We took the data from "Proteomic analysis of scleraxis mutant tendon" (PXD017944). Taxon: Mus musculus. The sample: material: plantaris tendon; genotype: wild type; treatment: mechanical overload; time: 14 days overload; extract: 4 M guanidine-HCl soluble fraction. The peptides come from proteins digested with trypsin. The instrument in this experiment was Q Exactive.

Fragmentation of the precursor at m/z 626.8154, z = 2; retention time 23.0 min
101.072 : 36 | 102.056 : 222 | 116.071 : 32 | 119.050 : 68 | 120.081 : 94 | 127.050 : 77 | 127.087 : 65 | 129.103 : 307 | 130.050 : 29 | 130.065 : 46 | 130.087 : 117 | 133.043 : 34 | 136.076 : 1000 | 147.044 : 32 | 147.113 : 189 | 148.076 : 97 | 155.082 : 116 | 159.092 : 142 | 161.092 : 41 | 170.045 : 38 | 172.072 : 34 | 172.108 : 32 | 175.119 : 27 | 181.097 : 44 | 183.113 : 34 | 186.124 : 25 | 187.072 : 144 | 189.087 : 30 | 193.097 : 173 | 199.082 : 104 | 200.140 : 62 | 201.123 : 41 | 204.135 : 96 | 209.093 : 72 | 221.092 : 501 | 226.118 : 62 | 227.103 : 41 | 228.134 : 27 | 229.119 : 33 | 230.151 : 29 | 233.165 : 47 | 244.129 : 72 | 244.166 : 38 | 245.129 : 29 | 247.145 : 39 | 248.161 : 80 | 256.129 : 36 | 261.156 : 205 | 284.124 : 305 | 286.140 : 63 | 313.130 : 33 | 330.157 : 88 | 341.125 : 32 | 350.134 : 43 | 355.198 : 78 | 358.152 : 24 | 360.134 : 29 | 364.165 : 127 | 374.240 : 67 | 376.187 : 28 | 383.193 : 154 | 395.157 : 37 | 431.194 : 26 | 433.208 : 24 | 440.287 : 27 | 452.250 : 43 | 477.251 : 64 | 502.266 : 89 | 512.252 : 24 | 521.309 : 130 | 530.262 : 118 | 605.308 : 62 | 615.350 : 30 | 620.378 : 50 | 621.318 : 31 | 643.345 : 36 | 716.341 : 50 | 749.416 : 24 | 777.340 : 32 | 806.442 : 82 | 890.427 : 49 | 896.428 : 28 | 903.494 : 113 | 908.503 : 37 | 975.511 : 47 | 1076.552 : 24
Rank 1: YGEPGEVFINK
Conf.: almost certain
Molecular formula: C58H85N13O18; Monoisotopic mass: 1251.6136 Da; Mass error: +2.1 ppm; Share of listed intensity explained: 57%; Backbone bonds with an ion: 9 of 10; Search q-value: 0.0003; Source protein: Splicing factor, proline- and glutamine-rich (Sfpq, Q8VIJ6); Location: 312-322; Species: Mus musculus; Precursor neutral mass: 1251.616 Da; Stretches of unproven order: Y1-G2
Fragment ions: 102.056 is E immonium | 120.081 is F immonium | 129.103 is y1-H2O | 130.087 is y1-NH3 | 136.076 is Y immonium | 147.113 is y1 | 193.097 is a2 | 221.092 is b2 | 244.129 is y2-NH3 | 261.156 is y2 | 284.124 is GEP internal | 286.140 is GEV internal | 350.134 is b3 | 374.240 is y3 | 376.187 is EVF internal | 383.193 is PGEV internal | 433.208 is GEVF internal | 452.250 is y8²⁺ | 521.309 is y4 | 530.262 is PGEVF internal | 620.378 is y5 | 643.345 is PGEVFI internal | 749.416 is y6 | 806.442 is y7 | 903.494 is y8